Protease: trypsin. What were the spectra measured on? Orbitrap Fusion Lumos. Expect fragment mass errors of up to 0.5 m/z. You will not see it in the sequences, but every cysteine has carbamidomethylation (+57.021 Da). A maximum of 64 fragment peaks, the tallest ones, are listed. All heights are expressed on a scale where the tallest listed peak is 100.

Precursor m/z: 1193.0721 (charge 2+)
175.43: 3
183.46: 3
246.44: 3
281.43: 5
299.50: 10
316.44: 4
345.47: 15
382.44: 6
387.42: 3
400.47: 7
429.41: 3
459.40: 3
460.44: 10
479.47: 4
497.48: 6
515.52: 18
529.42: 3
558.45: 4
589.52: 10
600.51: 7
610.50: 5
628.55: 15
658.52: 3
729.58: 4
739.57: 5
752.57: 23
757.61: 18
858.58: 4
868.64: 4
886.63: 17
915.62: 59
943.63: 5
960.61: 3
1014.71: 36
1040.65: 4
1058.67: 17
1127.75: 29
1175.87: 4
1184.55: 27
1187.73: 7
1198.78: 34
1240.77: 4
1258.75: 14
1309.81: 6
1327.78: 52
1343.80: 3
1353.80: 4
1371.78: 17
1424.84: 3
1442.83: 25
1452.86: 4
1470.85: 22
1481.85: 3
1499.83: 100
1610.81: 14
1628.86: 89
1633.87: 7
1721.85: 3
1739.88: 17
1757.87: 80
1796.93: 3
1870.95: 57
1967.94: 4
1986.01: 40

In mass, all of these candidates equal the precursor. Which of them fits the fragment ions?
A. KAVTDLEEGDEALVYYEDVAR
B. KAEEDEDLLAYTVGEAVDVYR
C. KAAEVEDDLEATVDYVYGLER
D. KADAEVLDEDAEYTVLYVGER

Answer: A (KAVTDLEEGDEALVYYEDVAR).

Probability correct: 99%
Labelled peaks:
| m/z | ion |
|---|---|
| 1499.83 | y13 |
| 1628.86 | y14 |
| 1757.87 | y15 |
| 915.62 | y7 |
| 1870.95 | y16 |
| 1327.78 | y11 |
| 1986.01 | y17 |
| 1014.71 | y8 |
| 1198.78 | y10 |
| 1127.75 | y9 |
| 1184.55 | prec-H2O^2+ |
| 1442.83 | y12 |
| 752.57 | y6 |
| 1470.85 | b14 |
| 515.52 | b5 |
| 757.61 | b7 |
| 1371.78 | b13 |
| 886.63 | b8 |
| 1058.67 | b10 |
| 1739.88 | y15-H2O |
| 345.47 | y3 |
| 628.55 | b6 |
| 1258.75 | b12 |
| 1610.81 | y14-H2O |
| 589.52 | y5 |
| 299.50 | b3 |
| 460.44 | y4 |
| 600.51 | a6 |
| 1633.87 | b15 |
| 1187.73 | b11 |
| 400.47 | b4 |
| 1309.81 | y11-H2O |
| 382.44 | b4-H2O |
| 497.48 | b5-H2O |
| 281.43 | b3-H2O |
| 943.63 | b9 |
| 739.57 | b7-H2O |
| 610.50 | b6-H2O |
| 1967.94 | y17-H2O |
| 858.58 | a8 |
| 729.58 | a7 |
| 1452.86 | b14-H2O |
| 1240.77 | b12-H2O |
| 1353.80 | b13-H2O |
| 1040.65 | b10-H2O |
| 868.64 | b8-H2O |
| 1343.80 | a13 |
| 1424.84 | y12-H2O |
| 175.43 | y1 |
| 1796.93 | b16 |
| 246.44 | y2 |
| 1481.85 | y13-H2O |